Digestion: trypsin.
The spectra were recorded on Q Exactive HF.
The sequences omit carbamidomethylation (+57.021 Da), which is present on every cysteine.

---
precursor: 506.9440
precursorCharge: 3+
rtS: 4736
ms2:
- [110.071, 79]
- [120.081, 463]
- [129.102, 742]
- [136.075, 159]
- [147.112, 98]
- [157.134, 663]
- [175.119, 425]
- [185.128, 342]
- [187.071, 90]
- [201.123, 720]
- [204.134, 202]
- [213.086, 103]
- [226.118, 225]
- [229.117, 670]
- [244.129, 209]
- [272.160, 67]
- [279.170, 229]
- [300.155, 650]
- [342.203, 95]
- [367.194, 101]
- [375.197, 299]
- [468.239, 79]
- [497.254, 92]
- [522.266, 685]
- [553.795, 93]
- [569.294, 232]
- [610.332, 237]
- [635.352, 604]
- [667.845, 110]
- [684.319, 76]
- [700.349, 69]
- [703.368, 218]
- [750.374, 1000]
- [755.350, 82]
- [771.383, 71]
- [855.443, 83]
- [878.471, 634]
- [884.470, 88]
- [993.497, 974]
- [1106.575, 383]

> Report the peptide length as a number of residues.
It contains 13 residues.

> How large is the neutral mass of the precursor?
By the relation M = (m/z − 1.00728) × 3, M is 1517.810 Da.

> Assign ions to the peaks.
120.08 (imm F), 157.13 (a2), 175.12 (y1), 185.13 (b2), 187.07 (int AD), 201.12 (int DL-CO), 229.12 (int DL), 244.13 (int DK), 272.16 (a3), 300.16 (b3), 342.20 (int DLL), 375.20 (y3), 497.25 (y8^2), 522.27 (y4), 553.80 (y9^2), 610.33 (y10^2), 635.35 (y5), 667.85 (y11^2), 703.37 (y12^2), 750.37 (y6), 878.47 (y7), 884.47 (b8), 993.50 (y8), 1106.58 (y9)

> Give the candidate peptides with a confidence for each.
1. IADLLDKDIFAER (very strong)

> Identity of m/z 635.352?
m/z 635.352, ion y5, the last 5 residues (IFAER), charge 1+.